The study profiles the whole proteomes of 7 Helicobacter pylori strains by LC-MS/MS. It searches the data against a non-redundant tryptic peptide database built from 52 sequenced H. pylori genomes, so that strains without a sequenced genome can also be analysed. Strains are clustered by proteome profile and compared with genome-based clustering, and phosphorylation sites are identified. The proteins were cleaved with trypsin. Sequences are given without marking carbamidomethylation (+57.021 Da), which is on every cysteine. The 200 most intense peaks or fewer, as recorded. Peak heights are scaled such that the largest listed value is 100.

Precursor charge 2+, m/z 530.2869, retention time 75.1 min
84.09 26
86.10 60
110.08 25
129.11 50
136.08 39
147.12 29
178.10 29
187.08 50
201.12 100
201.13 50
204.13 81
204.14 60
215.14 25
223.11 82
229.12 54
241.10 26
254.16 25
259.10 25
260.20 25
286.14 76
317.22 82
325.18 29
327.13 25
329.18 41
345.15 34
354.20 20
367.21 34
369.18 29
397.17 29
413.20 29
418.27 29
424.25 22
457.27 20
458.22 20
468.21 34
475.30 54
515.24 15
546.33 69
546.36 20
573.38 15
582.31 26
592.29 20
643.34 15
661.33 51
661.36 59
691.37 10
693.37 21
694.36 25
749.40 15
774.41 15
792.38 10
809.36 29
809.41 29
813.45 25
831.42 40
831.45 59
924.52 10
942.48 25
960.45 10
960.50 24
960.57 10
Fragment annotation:
y1+ 147.12
a2+ 201.12
y2+ 204.13
b2+ 229.12
b3+ 286.14
y3+ 317.22
internal GTLG 329.18
y4+ 418.27
y5-H2O+ 457.27
y5+ 475.30
y6+ 546.33
y7-H2O+ 643.34
y7+ 661.36
y9-H2O+ 813.45
y9+ 831.45
y10-H2O+ 942.48
y10+ 960.50
Suggested sequence: VEGIDAGTLGK (secure, 99%)
Modifications: none | Explained intensity: 40% | Cleavages seen: 10 of 10 | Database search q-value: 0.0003 | Protein's organism: Helicobacter pylori | Neutral mass: 1058.559 Da | Residues whose order the peaks leave open: none